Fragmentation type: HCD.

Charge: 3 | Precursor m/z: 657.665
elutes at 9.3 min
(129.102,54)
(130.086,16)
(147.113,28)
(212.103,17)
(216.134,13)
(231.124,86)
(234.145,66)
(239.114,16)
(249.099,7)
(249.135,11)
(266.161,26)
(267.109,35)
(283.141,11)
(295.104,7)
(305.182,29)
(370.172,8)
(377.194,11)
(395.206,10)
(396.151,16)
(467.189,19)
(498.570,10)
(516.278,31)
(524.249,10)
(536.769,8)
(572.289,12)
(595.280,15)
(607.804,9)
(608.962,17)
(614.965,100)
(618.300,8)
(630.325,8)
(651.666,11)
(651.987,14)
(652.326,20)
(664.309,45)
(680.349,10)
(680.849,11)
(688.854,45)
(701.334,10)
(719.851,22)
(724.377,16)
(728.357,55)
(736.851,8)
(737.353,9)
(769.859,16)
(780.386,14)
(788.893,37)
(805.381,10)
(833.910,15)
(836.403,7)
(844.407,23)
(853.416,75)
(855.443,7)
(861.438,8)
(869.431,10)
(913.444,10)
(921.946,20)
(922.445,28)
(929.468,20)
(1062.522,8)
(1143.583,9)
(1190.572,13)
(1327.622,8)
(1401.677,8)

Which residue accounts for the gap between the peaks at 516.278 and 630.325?
Subtraction gives 114.047, which matches the residue mass of asparagine (N) (114.043).

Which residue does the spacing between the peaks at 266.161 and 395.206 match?
Taking the difference yields 129.045, in agreement with glutamate (E), residue mass 129.043.

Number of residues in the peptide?
It contains 18 residues.

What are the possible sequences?
KHEEAPGHRPTTNPNASK (confidence 99%)

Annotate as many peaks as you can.
147.113 y1 | 234.145 y2 | 305.182 y3 | 516.278 y5 | 630.325 y6 | 929.468 y9 | 688.854 y13(2+) | 724.377 y14(2+) | 788.893 y15(2+) | 853.416 y16(2+) | 921.946 y17(2+) | 614.965 y17(3+) | 266.161 b2 | 395.206 b3 | 524.249 b4 | 595.280 b5 | 728.357 b13(2+) | 833.910 b15(2+) | 869.431 b16(2+) | 129.102 y1-H2O | 130.086 y1-NH3 | 216.134 y2-H2O | 680.349 y13-NH3(2+) | 780.386 y15-NH3(2+) | 844.407 y16-H2O(2+) | 249.135 b2-NH3 | 377.194 b3-H2O | 719.851 b13-NH3(2+) | 651.666 precursor-H2O(3+) | 651.987 precursor-NH3(3+) | 212.103 int. NP | 239.114 int. HE-CO | 249.099 int. HE-H2O | 267.109 int. HE | 283.141 int. PNA | 370.172 int. PNAS | 396.151 int. HEE | 467.189 int. HEEA | 652.326 precursor-NH3(3+) M+1 | 680.849 y13-NH3(2+) M+1 | 922.445 y17(2+) M+1